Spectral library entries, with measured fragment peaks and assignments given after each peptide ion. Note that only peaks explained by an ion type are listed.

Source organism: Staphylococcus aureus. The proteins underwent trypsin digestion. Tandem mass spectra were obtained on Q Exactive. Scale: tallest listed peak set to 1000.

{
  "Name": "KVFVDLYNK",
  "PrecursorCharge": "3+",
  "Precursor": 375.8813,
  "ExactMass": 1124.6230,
  "mz": [120.080, 261.155, 424.218, 474.308, 537.301, 589.332, 652.330],
  "y": [118, 406, 1000, 333, 507, 785, 566],
  "ann": ["immonium F", "y2", "y3", "b4", "y4", "b5", "y5"]
}
How sure: 99%

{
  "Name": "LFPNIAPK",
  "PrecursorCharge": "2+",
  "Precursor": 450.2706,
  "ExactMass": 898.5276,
  "mz": [120.081, 129.102, 130.086, 147.112, 212.102, 226.154, 228.134, 233.164, 244.165, 261.159, 297.192, 311.681, 315.202, 325.186, 396.223, 428.286, 493.277, 525.301, 542.328, 639.380, 786.450],
  "y": [300, 38, 21, 51, 153, 27, 16, 412, 171, 53, 16, 30, 103, 214, 223, 64, 34, 18, 110, 1000, 28],
  "ann": ["immonium F", "y1-H2O", "y1-NH3", "y1", "int. PN", "y2-H2O", "int. NI", "a2", "y2", "b2", "y3-H2O", "y6-NH3^2", "y3", "int. PNI", "int. PNIA", "y4", "int. PNIAP", "y5-NH3", "y5", "y6", "y7"]
}
How sure: 99%

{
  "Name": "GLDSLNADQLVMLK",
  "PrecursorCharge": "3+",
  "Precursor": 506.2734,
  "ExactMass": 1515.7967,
  "mz": [129.102, 130.086, 143.118, 147.113, 171.112, 260.196, 286.141, 391.237, 490.304, 603.384, 714.423, 731.448, 846.473],
  "y": [373, 315, 1000, 263, 259, 443, 239, 732, 818, 416, 334, 307, 533],
  "ann": ["y1-H2O", "y1-NH3", "a2", "y1", "b2", "y2", "b3", "y3", "y4", "y5", "y6-NH3", "y6", "y7"]
}
How sure: 99%